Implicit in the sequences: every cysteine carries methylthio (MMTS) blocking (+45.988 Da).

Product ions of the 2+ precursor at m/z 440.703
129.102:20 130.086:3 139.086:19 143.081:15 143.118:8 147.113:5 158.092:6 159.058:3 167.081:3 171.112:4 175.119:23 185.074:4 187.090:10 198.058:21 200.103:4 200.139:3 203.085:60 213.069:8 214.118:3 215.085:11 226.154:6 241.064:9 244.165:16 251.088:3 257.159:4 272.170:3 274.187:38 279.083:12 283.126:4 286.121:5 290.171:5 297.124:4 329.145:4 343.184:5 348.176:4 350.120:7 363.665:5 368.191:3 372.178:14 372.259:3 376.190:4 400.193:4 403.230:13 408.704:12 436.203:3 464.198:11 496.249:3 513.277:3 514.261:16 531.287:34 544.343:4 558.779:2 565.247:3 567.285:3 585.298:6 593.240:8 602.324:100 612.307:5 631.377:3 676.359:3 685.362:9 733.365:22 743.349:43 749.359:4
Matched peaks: {"y1": 175.119, "y2": 274.187, "y3": 403.230, "y4": 531.287, "y5": 602.324, "y6": 733.365, "b2": 279.083, "b3": 350.120, "y1-NH3": 158.092, "y2-NH3": 257.159, "y4-H2O": 513.277, "y4-NH3": 514.261, "y5-NH3": 585.298, "b2-CH4SO": 215.085, "b3-CH4SO": 286.121, "a2": 251.088, "p-CH4SO 2+": 408.704, "int AQ": 200.103, "int MA": 203.085, "int AQE": 329.145}
Shortlist: {"M[Oxidation]MAQEVR": "favoured, 75%", "MM[Oxidation]AQEVR": "outside chance, 20%"}
The site of the modification is ambiguous.
Source protein: dynamin GTPase (AXG93_1838s1110, A0A176WGT2)

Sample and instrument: The biological material was derived from Marchantia polymorpha. Enzyme: trypsin. Mass spectrometer: Orbitrap Exploris 480. Fragmentation method: HCD.